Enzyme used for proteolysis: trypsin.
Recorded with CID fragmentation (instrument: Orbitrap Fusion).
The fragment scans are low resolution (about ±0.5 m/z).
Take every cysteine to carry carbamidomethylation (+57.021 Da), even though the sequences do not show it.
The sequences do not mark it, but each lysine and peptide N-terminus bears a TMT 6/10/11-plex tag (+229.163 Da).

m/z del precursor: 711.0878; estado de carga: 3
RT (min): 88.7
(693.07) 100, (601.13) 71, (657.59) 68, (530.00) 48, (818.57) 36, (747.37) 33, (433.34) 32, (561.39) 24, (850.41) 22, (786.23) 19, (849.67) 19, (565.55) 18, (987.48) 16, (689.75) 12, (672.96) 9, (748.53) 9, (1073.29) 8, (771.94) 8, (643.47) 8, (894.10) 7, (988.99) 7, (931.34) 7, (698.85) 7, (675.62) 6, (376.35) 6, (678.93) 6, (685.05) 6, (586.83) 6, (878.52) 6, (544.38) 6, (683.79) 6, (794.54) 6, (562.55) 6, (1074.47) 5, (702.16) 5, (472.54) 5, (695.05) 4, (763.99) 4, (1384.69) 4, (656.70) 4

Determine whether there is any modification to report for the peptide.
Nope.

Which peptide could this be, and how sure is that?
DKQLDAAIAWQGK
How sure: 0.99
Lower-ranked matches: none in contention

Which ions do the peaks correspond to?
376.35 is y1; 433.34 is y2; 561.39 is y3; 747.37 is y4; 818.57 is y5; 894.10 is y12++; 472.54 is b4++; 530.00 is b5++; 565.55 is b6++; 601.13 is b7++; 657.59 is b8++; 1384.69 is b9; 693.07 is b9++; 786.23 is b10++; 850.41 is b11++; 878.52 is b12++; 544.38 is y3-NH3; 562.55 is y3 isotope; 748.53 is y4 isotope

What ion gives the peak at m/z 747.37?
The peak at m/z 747.37 belongs to y4, i.e. the last 4 residues (WQGK), charge 1+.